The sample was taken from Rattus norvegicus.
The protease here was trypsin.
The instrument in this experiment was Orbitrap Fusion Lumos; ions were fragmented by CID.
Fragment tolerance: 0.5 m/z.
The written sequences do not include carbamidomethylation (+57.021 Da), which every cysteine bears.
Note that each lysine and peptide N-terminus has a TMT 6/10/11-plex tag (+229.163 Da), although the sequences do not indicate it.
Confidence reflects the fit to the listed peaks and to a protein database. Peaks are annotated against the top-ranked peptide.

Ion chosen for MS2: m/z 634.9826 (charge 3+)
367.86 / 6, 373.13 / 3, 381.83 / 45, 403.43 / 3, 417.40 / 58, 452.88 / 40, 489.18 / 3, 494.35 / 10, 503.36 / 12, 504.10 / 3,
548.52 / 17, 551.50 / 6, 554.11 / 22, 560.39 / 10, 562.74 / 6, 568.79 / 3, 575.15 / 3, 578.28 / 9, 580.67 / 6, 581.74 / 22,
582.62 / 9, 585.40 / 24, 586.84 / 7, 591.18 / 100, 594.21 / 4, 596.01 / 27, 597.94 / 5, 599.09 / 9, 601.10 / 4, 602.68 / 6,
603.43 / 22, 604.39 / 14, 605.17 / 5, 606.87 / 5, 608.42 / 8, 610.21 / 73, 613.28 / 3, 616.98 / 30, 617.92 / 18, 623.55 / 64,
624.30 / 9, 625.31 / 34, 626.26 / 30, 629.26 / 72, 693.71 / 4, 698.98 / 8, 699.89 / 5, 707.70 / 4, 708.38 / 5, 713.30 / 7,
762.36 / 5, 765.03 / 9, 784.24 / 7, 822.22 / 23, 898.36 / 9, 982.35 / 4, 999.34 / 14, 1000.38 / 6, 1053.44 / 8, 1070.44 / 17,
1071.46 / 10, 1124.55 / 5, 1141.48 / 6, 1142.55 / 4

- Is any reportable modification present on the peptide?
  No modifications to list.

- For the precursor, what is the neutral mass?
  From (m/z − 1.00728) × 3 we get 1901.926 Da.

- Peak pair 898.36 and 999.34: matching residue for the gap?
  Taking the difference yields 100.98, in agreement with threonine (T), residue mass 101.05.

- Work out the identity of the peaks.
  y6 = 489.18, y8 +SH = 713.30, y9 +A = 784.24, y10 +N = 898.36, y11 +T = 999.34, y12 +A = 1070.44, y13 +A = 1141.48, b4 = 625.31, b5 +H = 762.36, b5 2+ = 381.83, b6 2+ +A = 417.40, b7 2+ +A = 452.88, b8 2+ +T = 503.36, b9 2+ +N = 560.39, b10 2+ +A = 596.01, b14 2+ = 765.03, b15 2+ +N = 822.22, b15 3+ = 548.52, b16 3+ +Q = 591.18, b17 3+ +G = 610.21, b4-NH3 = 608.42, p-H2O 3+ = 629.26, y11 iso1 = 1000.38, y12 iso1 = 1071.46, y13 iso1 = 1142.55

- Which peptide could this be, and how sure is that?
  IGPQHAATNASHGGNQGG
Posterior probability: 0.99

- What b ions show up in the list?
  b4, b5, b6, b7, b8, b9, b10, b14, b15, b16 and b17.

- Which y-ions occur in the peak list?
  y6, y8, y9, y10, y11, y12 and y13.

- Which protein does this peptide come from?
  Ras-related protein Rab-2A (Rab2a, P05712), residues 187 to 204.